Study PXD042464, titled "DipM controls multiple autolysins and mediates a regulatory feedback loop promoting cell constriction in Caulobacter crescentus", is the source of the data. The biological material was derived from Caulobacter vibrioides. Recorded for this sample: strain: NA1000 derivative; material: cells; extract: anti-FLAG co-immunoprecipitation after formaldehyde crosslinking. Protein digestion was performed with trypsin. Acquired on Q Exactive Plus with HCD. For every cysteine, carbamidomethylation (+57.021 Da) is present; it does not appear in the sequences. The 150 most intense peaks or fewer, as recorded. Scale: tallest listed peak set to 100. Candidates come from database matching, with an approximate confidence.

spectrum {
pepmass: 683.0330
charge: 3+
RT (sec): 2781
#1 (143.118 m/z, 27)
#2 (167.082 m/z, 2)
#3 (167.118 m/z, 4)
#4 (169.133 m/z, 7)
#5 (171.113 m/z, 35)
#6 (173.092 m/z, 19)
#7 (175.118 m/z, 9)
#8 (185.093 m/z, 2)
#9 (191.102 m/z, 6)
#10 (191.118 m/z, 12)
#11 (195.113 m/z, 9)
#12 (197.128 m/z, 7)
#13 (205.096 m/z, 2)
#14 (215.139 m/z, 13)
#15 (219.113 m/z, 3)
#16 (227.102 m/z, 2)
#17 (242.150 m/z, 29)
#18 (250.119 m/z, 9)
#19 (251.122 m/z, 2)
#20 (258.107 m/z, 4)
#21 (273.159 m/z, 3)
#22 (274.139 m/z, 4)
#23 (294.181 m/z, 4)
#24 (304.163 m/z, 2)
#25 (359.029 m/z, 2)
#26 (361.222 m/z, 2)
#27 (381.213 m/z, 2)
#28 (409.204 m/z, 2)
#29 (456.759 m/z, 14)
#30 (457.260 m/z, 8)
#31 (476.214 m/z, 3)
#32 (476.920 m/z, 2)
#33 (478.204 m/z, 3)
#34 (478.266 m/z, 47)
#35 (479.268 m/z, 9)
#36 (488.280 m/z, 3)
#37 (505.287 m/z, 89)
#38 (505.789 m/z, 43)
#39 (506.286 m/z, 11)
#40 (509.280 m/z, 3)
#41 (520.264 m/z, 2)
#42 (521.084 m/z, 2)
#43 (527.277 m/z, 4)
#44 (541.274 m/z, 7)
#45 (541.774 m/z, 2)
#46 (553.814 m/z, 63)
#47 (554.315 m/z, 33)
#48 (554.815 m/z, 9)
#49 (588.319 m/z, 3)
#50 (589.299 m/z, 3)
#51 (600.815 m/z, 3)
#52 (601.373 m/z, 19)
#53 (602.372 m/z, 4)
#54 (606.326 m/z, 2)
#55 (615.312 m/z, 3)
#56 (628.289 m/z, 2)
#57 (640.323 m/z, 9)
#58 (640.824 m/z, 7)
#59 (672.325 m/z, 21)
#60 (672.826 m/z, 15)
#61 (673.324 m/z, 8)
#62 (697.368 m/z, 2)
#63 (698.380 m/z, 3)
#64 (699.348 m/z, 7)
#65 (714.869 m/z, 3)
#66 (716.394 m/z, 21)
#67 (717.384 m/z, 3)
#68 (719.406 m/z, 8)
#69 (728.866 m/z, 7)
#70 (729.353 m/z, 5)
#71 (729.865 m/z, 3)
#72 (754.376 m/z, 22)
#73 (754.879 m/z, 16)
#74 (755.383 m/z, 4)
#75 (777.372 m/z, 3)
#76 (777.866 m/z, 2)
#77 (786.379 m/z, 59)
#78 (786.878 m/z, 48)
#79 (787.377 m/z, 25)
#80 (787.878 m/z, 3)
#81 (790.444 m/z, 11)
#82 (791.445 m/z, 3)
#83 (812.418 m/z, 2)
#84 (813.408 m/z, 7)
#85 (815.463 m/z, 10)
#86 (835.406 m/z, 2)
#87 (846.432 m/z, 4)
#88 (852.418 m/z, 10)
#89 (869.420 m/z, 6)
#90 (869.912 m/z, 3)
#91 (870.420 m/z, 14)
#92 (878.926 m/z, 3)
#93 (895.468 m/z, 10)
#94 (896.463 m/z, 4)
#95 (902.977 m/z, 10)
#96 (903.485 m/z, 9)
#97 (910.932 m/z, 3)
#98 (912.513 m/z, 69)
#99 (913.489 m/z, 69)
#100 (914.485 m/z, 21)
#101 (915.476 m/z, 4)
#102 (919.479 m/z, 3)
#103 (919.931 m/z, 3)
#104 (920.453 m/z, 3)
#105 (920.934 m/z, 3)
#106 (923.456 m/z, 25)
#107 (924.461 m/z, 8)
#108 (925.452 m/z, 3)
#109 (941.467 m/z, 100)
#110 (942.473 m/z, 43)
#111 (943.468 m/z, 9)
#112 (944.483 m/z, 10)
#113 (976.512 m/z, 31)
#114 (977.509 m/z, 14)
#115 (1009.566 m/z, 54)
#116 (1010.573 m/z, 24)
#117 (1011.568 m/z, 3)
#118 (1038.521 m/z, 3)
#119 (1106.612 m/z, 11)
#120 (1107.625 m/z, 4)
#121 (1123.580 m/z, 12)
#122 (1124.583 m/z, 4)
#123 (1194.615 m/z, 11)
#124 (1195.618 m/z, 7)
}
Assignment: EILGREDGAPPPVDLALER, 0.99
Elemental formula: C89H147N25O30
Calculated monoisotopic mass: 2046.0746 Da
Mass error: +1.3 ppm
Intensity explained: 53%
Cleavages seen: 14 of 18
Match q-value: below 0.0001
Source protein: Phosphoribosylformylglycinamidine synthase subunit PurL (purL, Q9A5F0)
Observed mass: 2046.077 Da
Order not shown by the fragments: E1-I2, G4-E6, A16-L17
Labelled peaks: 941.467 (b9), 505.287 (y9 2+), 912.513 (y8), 553.814 (y10 2+), 1009.566 (y9), 505.789 (y9 2+ 13C), 942.473 (b9 13C), 171.113 (int(LG)), 554.315 (y10 2+ 13C), 143.118 (int(LG-CO)), 923.456 (b9-H2O), 1010.573 (y9 13C), 716.394 (y6), 601.373 (y5), 456.759 (y8 2+), 870.420 (b8), 215.139 (a2), 1106.612 (y10), 506.286 (y9 2+ 13C2), 902.977 (y17 2+), 815.463 (y7), 852.418 (b8-H2O), 903.485 (y17 2+ 13C), 175.118 (y1), 195.113 (int(PP)), 554.815 (y10 2+ 13C2), 924.461 (b9-H2O 13C), 457.260 (y8 2+ 13C), 813.408 (b7), 169.133 (int(PV-CO)), 197.128 (int(PV)), 167.118 (int(PP-CO)), 294.181 (int(PPV)), 602.372 (y5 13C), 846.432 (y16 2+), 698.380 (b6), 1038.521 (b10), 1011.568 (y9 13C2), 714.869 (b14-H2O 2+), 488.280 (y4), 304.163 (y2), 409.204 (int(PPVD))